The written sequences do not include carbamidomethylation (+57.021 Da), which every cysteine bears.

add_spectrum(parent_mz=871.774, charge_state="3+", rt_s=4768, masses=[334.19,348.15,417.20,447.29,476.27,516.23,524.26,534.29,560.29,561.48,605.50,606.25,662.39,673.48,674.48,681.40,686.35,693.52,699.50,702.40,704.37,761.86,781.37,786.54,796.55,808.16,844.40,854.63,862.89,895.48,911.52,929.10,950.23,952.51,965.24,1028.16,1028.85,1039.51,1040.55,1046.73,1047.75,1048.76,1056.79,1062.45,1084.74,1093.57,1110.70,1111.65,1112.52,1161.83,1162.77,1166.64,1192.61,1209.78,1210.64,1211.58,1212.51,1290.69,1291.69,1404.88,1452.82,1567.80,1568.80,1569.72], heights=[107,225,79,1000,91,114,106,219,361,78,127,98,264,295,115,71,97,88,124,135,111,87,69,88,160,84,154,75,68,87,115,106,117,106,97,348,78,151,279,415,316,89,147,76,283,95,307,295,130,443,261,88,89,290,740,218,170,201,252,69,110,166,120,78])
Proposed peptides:
  FVTDTESMEAVLEDPYILIVNSK, probability 99%
Modified residues: none
Formula: C117H185N25O40S
Matched intensity: 54%
Bond coverage: 10 of 22
From protein: Chaperonin GroEL (groEL, U1F8I4)
Measured neutral mass: 2612.300 Da
Residues the ladder does not order: F1-M8, A10-V11, P15-Y16, V20-K23
Explained peaks: 447.29 y4, 560.29 y5 +I, 673.48 y6 +L, 786.54 y7 +I, 1046.73 y9 +PY, 1161.83 y10 +D, 1290.69 y11 +E, 702.40 y12^2 +L, 911.52 b8, 1040.55 b9 +E, 1210.64 b11 +AV, 662.39 b12^2 +L, 1452.82 b13 +E, 1567.80 b14 +D, 1028.85 y9-H2O, 1093.57 b10-H2O, 1192.61 b11-H2O, 348.15 y3 or b3, 693.52 b6 or y12-H2O^2, 561.48 y5+i, 674.48 y6+i, 1047.75 y9+i, 1162.77 y10+i, 1211.58 b11+i, 1568.80 b14+i

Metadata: Species of origin: Cutibacterium granulosum DSM 20700. Digested with trypsin. MS/MS on Orbitrap Fusion Lumos, fragmentation by CID. MS2 resolution: low (0.5 m/z tolerance).